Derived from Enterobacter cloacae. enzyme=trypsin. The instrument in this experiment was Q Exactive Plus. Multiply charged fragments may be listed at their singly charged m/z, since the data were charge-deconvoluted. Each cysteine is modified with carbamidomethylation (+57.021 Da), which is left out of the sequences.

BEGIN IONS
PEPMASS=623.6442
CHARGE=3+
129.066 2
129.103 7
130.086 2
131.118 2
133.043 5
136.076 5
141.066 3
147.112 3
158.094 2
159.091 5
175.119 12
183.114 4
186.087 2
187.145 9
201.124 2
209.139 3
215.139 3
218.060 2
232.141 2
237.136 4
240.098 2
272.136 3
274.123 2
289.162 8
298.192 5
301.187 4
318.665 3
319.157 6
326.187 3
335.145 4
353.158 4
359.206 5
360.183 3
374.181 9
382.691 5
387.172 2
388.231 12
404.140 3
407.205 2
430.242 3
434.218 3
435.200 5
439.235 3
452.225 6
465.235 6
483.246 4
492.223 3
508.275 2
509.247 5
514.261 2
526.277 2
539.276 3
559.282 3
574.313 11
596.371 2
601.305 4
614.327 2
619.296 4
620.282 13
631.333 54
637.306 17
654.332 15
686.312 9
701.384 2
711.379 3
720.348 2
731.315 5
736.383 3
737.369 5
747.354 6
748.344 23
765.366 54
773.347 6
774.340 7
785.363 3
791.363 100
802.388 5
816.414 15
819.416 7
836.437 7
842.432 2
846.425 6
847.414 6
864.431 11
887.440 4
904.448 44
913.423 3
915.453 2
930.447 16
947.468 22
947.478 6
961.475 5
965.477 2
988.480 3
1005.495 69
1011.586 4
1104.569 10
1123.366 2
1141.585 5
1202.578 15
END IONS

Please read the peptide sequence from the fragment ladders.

Precursor m/z 623.6442 at 3+ works out to 1867.911 Da neutral mass.

Reading from the C-terminal end, the y series starts at water plus a proton (19.018):
y1 175.119: +156.101 = R
y2 289.162: +114.043 = N
y3 388.231: +99.069 = V
y4 574.313: +186.082 = W
y5 631.333: +57.020 = G
y6 791.363: +160.030 = C(+57.02)
y7 904.448: +113.085 = L/I
y8 1005.495: +101.047 = T
y9 1104.569: +99.074 = V
Last y ion to whole peptide (MH+): 764.35 = a gap of unknown composition

Reading the b ions from the N-terminus, with a proton (1.007) as the start:
b ion 353.158: +352.151 = a gap of unknown composition
b ion 452.225: +99.067 = V
b ion 509.247: +57.022 = G
b ion 637.306: +128.059 = Q
b ion 765.366: +128.060 = Q
b ion 864.431: +99.065 = V
b ion 965.477: +101.046 = T

That gives <352.151>VGQQVTLCGWVNR; these steps do not settle the rest. L = Leu or Ile.

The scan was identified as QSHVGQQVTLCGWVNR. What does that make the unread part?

Gap 352.151 -> QSH (352.150)
Whole peptide: calculated 1867.911 Da, measured 1867.911.

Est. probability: 99%
Ion assignments: imm C(cam) at 133.043, y1-NH3 at 158.094, imm W at 159.091, y1 at 175.119, internal-VT-H2O at 183.114, internal-GQ at 186.087, internal-TL-CO at 187.145, internal-VT at 201.124, internal-HV-CO at 209.139, internal-TL at 215.139, internal-CG at 218.060, internal-HV at 237.136, y2-NH3 at 272.136, internal-LC at 274.123, y2 at 289.162, b6++ at 319.157, b3-H2O at 335.145, b3 at 353.158, b7-H2O++ at 374.181, y3 at 388.231, internal-CGW at 404.140, b4-H2O at 434.218, b4-NH3 at 435.200, b4 at 452.225, b9++ at 483.246, b5-NH3 at 492.223, b5 at 509.247, y4 at 574.313, b6-H2O at 619.296, b6-NH3 at 620.282, y5 at 631.333, b6 at 637.306, a7 at 737.369, b7-H2O at 747.354, b7-NH3 at 748.344, b7 at 765.366, y6-NH3 at 774.340, y6 at 791.363, a8 at 836.437, b8-H2O at 846.425, b8-NH3 at 847.414, b8 at 864.431, y7 at 904.448, b9-H2O at 947.468, b9 at 965.477, y8 at 1005.495, y9 at 1104.569